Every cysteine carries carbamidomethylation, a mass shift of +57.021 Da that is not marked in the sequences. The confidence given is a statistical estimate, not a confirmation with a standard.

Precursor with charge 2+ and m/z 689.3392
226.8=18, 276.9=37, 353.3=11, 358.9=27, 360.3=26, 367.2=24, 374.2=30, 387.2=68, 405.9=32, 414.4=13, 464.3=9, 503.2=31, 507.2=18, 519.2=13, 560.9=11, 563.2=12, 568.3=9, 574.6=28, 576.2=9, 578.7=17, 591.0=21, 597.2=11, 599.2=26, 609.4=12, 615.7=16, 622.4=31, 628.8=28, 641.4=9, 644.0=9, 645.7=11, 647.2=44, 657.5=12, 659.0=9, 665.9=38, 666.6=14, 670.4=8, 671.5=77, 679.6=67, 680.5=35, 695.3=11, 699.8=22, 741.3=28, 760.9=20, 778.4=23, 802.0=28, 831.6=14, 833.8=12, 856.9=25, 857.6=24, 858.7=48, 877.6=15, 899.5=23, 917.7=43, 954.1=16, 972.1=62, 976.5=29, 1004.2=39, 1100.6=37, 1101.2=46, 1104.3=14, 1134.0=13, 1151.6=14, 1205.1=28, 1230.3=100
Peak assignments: 276.9 (y2 +EE) | 405.9 (y3 +E) | 519.2 (y4 +L) | 647.2 (y5 +Q) | 778.4 (y6 +M) | 1004.2 (y8 +PE) | 226.8 (b2 +LL) | 374.2 (b3 +F) | 972.1 (b8) | 1101.2 (b9 +E) | 1230.3 (b10 +E)
Candidate: LLFPEMQLEEE (very high, 99%)
Mods: none
Formula: C62H96N12O21S
Precursor mass error: +7.6 ppm
Explained intensity: 27%
Bonds covered: 8 of 10
Protein match: Glutathione biosynthesis bifunctional protein GshAB (gshAB, A0A2T5IR92)
Organism: Trichococcus patagoniensis
Measured neutral mass: 1376.664 Da

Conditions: The sample derives from Trichococcus patagoniensis. The sample: strain: DSM 18806T; material: cells; treatment: growth at 0 °C; extract: French press lysate, in-gel tryptic digest; fraction: gel slice a. Proteins were subjected to digestion with trypsin. The instrument in this experiment was LTQ Orbitrap; ions were fragmented by CID. Fragment m/z values are accurate only to about 0.5.